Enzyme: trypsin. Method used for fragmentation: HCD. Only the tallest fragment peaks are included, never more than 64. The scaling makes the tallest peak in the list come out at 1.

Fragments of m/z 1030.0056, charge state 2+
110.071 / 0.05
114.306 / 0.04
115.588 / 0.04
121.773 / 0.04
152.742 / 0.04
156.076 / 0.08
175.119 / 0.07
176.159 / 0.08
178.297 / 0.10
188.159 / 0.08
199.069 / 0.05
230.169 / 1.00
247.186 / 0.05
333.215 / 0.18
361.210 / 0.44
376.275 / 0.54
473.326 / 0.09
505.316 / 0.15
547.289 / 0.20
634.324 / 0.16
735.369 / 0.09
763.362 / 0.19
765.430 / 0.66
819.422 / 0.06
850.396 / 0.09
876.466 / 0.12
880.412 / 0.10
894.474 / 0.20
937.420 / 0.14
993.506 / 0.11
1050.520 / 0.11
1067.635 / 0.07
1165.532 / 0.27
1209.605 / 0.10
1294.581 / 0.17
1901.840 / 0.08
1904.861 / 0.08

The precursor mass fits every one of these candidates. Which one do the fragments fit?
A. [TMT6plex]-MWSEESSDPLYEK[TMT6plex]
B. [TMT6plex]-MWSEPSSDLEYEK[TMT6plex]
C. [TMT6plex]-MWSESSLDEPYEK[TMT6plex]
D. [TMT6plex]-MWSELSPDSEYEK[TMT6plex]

C

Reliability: almost certain, 99%
Ion assignments: cleaved tag = 230.169, a1 = 333.215, b1 = 361.210, y1 = 376.275, y2 = 505.316, b2 = 547.289, b3 = 634.324, a4 = 735.369, b4 = 763.362, y4 = 765.430, b5 = 850.396, y5-H2O = 876.466, y5 = 894.474, b6 = 937.420, b7 = 1050.520, b8 = 1165.532, y8 = 1209.605, b9 = 1294.581